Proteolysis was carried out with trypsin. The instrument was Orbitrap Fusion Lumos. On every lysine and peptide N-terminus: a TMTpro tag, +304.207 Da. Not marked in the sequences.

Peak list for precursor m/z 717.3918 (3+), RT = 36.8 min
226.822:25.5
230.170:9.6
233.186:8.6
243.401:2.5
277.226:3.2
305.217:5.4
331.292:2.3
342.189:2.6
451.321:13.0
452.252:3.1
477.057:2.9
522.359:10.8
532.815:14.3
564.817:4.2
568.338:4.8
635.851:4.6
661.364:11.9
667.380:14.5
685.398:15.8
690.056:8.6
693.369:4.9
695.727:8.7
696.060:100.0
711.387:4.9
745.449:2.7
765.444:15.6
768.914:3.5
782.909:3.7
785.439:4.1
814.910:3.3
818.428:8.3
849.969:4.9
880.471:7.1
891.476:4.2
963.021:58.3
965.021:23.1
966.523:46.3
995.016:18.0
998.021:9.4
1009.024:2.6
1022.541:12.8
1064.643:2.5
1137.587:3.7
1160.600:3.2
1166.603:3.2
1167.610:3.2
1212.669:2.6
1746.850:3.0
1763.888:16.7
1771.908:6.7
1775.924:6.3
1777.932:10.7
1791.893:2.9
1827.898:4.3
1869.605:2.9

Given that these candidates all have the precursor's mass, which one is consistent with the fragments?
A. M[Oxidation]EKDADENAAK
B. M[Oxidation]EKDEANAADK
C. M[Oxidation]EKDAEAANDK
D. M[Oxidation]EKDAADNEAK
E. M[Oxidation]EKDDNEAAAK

Option D: M[Oxidation]EKDAADNEAK. b and y ions with a match: 9 for A, 7 for B, 7 for C, 13 for D and 9 for E.

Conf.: firm
Fragment annotation: 305.217 [whole tag]; 451.321 [y1]; 452.252 [b1]; 522.359 [y2]; 564.817 [b4^2]; 635.851 [b6^2]; 693.369 [b7^2]; 696.060 [p-CH4SO^3]; 711.387 [p-H2O^3]; 765.444 [y4]; 785.439 [y9^2]; 814.910 [b9^2]; 849.969 [y10^2]; 880.471 [y5]; 1022.541 [y7]; 1137.587 [y8]